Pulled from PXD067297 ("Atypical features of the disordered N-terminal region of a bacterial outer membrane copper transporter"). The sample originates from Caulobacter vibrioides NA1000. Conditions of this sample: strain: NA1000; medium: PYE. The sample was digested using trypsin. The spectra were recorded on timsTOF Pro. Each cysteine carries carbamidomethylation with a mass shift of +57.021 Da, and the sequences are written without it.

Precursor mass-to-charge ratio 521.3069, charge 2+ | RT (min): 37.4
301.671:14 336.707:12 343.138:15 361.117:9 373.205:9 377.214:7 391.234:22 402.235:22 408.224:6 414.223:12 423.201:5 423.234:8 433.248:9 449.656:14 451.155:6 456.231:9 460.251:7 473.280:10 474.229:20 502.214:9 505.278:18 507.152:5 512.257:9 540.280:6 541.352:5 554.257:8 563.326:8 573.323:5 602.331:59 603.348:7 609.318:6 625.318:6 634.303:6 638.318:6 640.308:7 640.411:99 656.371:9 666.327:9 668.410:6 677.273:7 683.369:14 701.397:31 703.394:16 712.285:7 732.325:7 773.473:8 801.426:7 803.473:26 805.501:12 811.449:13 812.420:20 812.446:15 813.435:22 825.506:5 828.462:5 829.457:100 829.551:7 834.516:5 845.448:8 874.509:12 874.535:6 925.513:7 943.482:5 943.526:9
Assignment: VIQVPNMLK 99%
Mods: none
Molecular formula: C47H84N12O12S
Theoretical neutral mass: 1040.6052 Da
Mass error: -5.7 ppm
Share of listed intensity explained: 28%
Bond coverage: 5 of 8
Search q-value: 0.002
Protein: Hpt domain-containing protein (CCNA_01278, A0A0H3C6Y4)
Taxon: Caulobacter vibrioides
Order not fixed by the main ion series: V1-I2, M7-K9
Marked peaks: 301.67 (y5^2+), 391.23 (y3), 505.28 (y4), 602.33 (y5), 701.40 (y6), 829.46 (y7), 925.51 (y8-NH3)